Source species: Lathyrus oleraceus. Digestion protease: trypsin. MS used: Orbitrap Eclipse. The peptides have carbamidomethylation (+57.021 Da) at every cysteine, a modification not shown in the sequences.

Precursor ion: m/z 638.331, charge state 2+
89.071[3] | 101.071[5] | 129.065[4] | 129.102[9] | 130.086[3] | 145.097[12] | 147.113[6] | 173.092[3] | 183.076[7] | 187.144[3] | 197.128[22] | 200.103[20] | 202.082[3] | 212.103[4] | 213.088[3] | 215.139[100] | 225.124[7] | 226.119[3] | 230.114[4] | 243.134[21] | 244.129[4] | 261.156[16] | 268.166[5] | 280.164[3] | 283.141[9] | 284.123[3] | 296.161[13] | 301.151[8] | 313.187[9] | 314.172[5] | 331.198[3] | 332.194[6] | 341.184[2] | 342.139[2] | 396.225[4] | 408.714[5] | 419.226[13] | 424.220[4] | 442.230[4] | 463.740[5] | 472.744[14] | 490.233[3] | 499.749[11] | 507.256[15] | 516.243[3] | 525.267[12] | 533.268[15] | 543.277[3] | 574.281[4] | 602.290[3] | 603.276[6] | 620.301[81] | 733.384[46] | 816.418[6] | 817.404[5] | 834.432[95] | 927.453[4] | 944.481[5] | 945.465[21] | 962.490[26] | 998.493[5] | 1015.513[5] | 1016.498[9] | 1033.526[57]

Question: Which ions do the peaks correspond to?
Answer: {"147.113": "y1+", "261.156": "y2+", "332.194": "y3+", "419.226": "y4+", "533.268": "y5+", "620.301": "y6+", "733.384": "y7+", "834.432": "y8+", "962.490": "y9+", "1033.526": "y10+", "243.134": "b2+", "314.172": "b3+", "442.230": "b4+", "543.277": "b5+", "1015.513": "b10+", "129.102": "y1-H2O+", "130.086": "y1-NH3+", "244.129": "y2-NH3+", "516.243": "y5-NH3+", "602.290": "y6-H2O+", "603.276": "y6-NH3+", "816.418": "y8-H2O+", "817.404": "y8-NH3+", "408.714": "y8-H2O++", "945.465": "y9-NH3+", "472.744": "y9-H2O++", "1016.498": "y10-NH3+", "225.124": "b2-H2O+", "296.161": "b3-H2O+", "424.220": "b4-H2O+", "525.267": "b5-H2O+", "215.139": "a2+", "200.103": "internal AQ", "202.082": "internal SN", "212.103": "internal QT-H2O", "230.114": "internal QT", "283.141": "internal AQT-H2O", "301.151": "internal AQT", "313.187": "internal IAQ", "101.071": "imm Q"}

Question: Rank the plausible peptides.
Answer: EIAQTISNSANK
Reliability: confident, 99%
Other contenders: -

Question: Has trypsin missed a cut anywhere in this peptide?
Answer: No.

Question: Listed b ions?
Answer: b2, b3, b4, b5 and b10.